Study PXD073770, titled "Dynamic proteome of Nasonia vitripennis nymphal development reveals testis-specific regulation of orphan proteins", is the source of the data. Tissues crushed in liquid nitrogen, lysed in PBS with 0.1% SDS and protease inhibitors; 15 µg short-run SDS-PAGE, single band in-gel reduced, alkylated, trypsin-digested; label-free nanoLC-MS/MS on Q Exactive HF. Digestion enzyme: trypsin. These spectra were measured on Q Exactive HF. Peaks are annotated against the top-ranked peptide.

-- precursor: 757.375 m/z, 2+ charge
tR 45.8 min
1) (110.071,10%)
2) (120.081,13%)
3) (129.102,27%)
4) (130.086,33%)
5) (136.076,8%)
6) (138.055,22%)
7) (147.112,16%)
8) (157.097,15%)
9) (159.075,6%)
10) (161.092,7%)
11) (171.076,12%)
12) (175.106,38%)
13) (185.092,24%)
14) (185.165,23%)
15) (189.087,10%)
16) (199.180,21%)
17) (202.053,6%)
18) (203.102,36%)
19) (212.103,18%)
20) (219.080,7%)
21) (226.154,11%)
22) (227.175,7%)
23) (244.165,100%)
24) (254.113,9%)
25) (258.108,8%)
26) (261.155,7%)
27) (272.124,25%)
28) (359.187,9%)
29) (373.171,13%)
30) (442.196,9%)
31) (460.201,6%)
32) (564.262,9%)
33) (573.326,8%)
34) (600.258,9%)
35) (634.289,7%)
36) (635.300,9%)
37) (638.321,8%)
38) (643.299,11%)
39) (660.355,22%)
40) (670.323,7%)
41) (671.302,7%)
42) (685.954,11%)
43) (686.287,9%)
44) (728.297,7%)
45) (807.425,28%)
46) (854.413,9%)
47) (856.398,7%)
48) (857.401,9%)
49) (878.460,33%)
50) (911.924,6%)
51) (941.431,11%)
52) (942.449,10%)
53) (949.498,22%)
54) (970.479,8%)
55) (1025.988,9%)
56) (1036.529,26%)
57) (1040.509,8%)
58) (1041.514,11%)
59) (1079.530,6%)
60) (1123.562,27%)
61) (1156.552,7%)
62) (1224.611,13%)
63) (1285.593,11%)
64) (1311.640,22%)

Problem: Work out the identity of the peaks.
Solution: y2 244.165, a2 175.106, b2 203.102, y8 878.460, y1-NH3 130.086, y7 807.425, y11 1123.562, y1-H2O 129.102, y10 1036.529, b3-H2O 272.124, b2-H2O 185.092, y9 949.498, y13 1311.640, y6 660.355, y1 147.112, imm(F) 120.081, y12 1224.611, b4-H2O 373.171, internal-TS-H2O 171.076, y2-H2O 226.154, internal-TS 189.087, y5 573.326, internal-TS-CO 161.092, b5-H2O 460.201, internal-SA 159.075

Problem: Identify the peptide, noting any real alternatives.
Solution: TTSTSSAAFSTLDPK
Estimated confidence: firm, 99%

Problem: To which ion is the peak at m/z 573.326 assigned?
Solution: m/z 573.326 is due to y5, that is, the last 5 residues (TLDPK), charge 1+.

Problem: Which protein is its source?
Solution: Cytochrome c oxidase subunit VIIa (100115623, A0A7M7G0X1), residues 50 to 64.

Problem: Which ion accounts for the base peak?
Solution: The peak at m/z 244.165 is assigned to y2, which represents the last 2 residues (PK), charge 1+.

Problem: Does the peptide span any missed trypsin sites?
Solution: Missed sites: 0.